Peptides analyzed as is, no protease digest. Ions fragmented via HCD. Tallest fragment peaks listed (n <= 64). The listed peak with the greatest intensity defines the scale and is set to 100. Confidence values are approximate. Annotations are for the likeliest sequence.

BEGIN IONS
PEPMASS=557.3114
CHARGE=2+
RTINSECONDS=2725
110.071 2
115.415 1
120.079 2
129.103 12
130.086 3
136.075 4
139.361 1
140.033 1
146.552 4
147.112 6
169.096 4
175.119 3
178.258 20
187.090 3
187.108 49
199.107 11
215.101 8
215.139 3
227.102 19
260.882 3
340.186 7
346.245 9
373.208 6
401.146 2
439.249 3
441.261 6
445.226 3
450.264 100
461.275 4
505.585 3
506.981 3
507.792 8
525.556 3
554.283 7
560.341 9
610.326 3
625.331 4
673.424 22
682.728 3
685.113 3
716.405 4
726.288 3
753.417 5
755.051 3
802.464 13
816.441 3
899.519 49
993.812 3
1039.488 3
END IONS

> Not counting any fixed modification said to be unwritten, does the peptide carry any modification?
No modification to report.

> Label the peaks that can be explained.
y1-H2O = 129.103, y1-NH3 = 130.086, y1 = 147.112, a2 = 187.108, int(PE-CO) = 199.107, b2 = 215.101, int(PE) = 227.102, int(PEL) = 340.186, y3 = 346.245, y8-H2O++ = 441.261, y8++ = 450.264, y4 = 461.275, b5 = 554.283, y5 = 560.341, y6 = 673.424, y7 = 802.464, y8 = 899.519

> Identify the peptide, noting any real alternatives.
* DVPELVDAKK [very strong]

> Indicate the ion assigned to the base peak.
That peak, m/z 450.264, is y8++: the last 8 residues (PELVDAKK), charge 2+.

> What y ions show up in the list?
y1, y3, y4, y5, y6, y7 and y8.

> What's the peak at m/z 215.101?
m/z 215.101 = b2; the first 2 residues (DV), charge 1+.

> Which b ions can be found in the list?
b2 and b5.